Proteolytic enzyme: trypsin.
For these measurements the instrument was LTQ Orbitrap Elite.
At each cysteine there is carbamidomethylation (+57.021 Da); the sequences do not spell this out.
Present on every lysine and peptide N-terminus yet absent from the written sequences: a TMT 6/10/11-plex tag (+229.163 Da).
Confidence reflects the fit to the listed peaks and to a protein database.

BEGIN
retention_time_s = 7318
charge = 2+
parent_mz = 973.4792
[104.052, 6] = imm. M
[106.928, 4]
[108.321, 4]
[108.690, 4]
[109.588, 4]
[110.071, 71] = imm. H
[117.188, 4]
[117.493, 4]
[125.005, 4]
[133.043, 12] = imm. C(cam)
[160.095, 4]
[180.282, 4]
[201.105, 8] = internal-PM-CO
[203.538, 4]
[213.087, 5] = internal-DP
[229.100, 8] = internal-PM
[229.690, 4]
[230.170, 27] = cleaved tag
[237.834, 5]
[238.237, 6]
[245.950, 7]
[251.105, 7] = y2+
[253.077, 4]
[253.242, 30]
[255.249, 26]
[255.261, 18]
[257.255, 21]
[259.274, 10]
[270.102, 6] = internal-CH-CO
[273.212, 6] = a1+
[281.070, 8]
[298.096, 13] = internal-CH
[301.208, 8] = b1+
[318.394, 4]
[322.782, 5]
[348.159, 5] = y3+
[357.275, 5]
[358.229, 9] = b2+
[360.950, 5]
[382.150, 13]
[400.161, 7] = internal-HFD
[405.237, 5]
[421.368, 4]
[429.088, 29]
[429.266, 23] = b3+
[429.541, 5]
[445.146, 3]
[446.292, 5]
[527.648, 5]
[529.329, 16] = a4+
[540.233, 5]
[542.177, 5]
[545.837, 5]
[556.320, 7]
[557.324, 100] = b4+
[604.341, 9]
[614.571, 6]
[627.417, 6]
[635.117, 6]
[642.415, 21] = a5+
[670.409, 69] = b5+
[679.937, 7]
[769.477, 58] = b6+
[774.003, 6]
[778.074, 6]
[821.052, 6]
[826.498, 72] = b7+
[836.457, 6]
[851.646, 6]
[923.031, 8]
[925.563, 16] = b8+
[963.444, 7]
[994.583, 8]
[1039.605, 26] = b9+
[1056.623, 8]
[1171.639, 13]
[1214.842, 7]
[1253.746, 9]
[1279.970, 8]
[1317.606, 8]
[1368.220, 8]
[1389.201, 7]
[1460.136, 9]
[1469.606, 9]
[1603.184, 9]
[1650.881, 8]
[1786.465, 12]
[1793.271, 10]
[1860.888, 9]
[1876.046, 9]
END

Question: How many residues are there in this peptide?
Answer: Residue count: 16.

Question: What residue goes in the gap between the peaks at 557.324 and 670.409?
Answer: The spacing of 113.085 matches leucine or isoleucine (L/I), whose residue mass is 113.084.

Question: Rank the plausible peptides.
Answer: AGAQIVGVNCHFDPMT (99%)

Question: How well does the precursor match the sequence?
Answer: Taking 973.4767 as the calculated m/z, the error equals +2.5 ppm.

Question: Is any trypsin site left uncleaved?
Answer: None.